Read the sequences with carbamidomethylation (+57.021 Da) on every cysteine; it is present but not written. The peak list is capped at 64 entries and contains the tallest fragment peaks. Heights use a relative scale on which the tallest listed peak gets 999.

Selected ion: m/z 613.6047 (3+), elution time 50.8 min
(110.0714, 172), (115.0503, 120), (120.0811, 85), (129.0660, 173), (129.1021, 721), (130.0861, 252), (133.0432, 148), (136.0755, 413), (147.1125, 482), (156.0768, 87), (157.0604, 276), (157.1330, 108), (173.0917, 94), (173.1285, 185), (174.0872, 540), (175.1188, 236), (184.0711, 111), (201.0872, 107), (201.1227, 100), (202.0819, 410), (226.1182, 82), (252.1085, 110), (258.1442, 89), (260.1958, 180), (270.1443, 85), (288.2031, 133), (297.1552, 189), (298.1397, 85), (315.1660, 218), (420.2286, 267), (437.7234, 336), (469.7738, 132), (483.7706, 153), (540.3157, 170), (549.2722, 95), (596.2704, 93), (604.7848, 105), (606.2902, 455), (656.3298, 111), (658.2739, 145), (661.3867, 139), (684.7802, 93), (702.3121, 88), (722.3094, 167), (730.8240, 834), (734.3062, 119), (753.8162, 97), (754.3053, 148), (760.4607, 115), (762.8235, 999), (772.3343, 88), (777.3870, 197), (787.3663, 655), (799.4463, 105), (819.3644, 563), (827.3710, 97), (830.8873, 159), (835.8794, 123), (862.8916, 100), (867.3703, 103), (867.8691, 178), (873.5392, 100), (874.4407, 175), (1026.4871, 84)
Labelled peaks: y1 at 147.1125 | y2 at 260.1958 | y3 at 420.2286 | y4 at 549.2722 | y5 at 606.2902 | y7 at 867.3703 | y11²⁺ at 684.7802 | y12²⁺ at 734.3062 | y13²⁺ at 762.8235 | y14²⁺ at 819.3644 | y15²⁺ at 862.8916 | b2 at 202.0819 | b3 at 315.1660 | y1-H2O at 129.1021 | y1-NH3 at 130.0861 | y12-CH4SO²⁺ at 702.3121 | y13-CH4SO²⁺ at 730.8240 | y13-H2O²⁺ at 753.8162 | y13-NH3²⁺ at 754.3053 | y14-CH4SO²⁺ at 787.3663 | y15-CH4SO²⁺ at 830.8873 | b2-H2O at 184.0711 | b3-H2O at 297.1552 | b3-NH3 at 298.1397 | a2 at 174.0872 | int SL-CO at 173.1285 | int SL at 201.1227 | int SLG at 258.1442 | C(cam) immonium at 133.0432
Peptide candidates:
* NSLGVRDDDNM[Oxidation]GECLK (prob. 99%)
PTMs: oxidation on M11 | Molecular formula: C71H119N23O30S2 | Error: -0.6 ppm | Bonds covered: 11 of 15 | Stretches of unproven order: R6-D9, N10-M11

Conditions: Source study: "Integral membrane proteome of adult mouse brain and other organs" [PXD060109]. Source organism: Mus musculus. Protease: trypsin.